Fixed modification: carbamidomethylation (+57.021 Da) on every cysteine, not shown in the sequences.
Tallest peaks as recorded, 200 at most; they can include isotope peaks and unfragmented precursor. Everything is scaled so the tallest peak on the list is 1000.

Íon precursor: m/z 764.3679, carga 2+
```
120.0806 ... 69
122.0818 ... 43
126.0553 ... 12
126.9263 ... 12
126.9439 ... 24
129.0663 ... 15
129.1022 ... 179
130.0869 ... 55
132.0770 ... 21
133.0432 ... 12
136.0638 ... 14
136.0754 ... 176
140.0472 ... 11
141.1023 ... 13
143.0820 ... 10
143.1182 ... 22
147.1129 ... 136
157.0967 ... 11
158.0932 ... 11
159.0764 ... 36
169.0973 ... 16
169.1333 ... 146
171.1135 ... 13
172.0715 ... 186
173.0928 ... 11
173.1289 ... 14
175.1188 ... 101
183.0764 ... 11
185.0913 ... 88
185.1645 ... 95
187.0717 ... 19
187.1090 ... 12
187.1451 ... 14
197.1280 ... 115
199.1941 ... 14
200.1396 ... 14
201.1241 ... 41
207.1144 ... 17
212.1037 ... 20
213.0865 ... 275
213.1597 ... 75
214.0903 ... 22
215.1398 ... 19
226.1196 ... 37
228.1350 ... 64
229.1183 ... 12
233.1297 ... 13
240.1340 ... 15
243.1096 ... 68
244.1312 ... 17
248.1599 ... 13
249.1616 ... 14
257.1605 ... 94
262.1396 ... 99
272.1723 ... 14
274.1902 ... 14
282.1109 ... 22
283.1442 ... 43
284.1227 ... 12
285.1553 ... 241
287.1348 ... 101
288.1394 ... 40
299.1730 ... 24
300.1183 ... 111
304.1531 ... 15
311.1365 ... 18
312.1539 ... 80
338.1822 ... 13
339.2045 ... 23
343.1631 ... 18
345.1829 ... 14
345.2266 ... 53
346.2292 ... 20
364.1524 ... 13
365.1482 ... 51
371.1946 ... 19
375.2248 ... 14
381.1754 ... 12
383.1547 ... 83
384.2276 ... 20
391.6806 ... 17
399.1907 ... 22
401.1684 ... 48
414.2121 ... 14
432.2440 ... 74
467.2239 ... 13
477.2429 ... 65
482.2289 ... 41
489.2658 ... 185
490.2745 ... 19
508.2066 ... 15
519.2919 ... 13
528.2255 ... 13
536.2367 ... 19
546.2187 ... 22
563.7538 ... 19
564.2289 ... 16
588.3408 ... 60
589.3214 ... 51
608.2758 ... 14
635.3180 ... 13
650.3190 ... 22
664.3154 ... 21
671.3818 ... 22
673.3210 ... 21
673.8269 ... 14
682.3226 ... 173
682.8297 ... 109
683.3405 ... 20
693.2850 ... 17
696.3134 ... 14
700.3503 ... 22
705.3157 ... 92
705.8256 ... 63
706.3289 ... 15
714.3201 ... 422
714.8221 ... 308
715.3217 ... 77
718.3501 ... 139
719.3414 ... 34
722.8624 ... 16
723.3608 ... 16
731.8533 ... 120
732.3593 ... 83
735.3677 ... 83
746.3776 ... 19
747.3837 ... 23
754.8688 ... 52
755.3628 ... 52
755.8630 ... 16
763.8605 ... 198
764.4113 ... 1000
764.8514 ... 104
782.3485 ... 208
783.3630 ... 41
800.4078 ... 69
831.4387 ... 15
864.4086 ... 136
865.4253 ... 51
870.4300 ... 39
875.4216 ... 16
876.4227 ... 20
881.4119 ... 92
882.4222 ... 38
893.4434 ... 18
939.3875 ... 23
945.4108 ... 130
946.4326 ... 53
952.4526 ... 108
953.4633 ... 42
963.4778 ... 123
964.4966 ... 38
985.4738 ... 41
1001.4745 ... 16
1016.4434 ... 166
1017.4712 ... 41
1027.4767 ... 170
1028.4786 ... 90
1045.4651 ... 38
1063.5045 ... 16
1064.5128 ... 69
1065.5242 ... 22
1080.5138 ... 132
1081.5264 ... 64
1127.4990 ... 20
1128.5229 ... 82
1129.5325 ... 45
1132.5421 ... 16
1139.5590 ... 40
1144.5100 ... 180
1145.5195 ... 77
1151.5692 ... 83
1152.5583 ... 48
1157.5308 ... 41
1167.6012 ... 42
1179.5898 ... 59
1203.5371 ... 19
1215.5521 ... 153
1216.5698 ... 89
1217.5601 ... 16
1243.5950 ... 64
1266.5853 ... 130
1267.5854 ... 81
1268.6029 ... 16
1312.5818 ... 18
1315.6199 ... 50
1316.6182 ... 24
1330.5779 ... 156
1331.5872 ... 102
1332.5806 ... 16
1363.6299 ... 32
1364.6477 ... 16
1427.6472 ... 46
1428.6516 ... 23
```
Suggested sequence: GNIVQAYPAM[+15.9949]EYR (confidence 99%)
Mods: oxidation on M10
Molecular formula: C67H102N18O21S
Calculated mass: 1526.7188 Da
Precursor mass error: +1.6 ppm
Cleavages seen: 9 of 12
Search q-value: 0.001
Source protein: Protein DD3-3 (DD3-3, A0A2B4SMY6)
Protein positions: 817-829
Neutral mass: 1526.721 Da
Ions assigned: 136.08 (imm. Y) | 158.09 (y1-NH3+) | 172.07 (b2+) | 175.12 (y1+) | 257.16 (a3+) | 285.16 (b3+) | 299.17 (internal VQA) | 338.18 (y2+) | 384.23 (b4+) | 391.68 (y6++) | 467.22 (y3+) | 563.75 (y9-H2O++) | 718.35 (y6-CH4SO+) | 746.38 (b7+) | 755.36 (p-H2O++) | 755.86 (p-H2O++ 13C) | 782.35 (y6+) | 881.41 (y7-CH4SO+) | 882.42 (y7-CH4SO+ 13C) | 945.41 (y7+) | 952.45 (y8-CH4SO+) | 953.46 (y8-CH4SO+ 13C) | 1016.44 (y8+) | 1080.51 (y9-CH4SO+) | 1081.53 (y9-CH4SO+ 13C) | 1144.51 (y9+) | 1145.52 (y9+ 13C)

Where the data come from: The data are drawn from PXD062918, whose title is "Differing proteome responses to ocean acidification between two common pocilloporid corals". The sample originates from Stylophora pistillata. Protease for the digest: trypsin. Tandem mass spectra were obtained by HCD.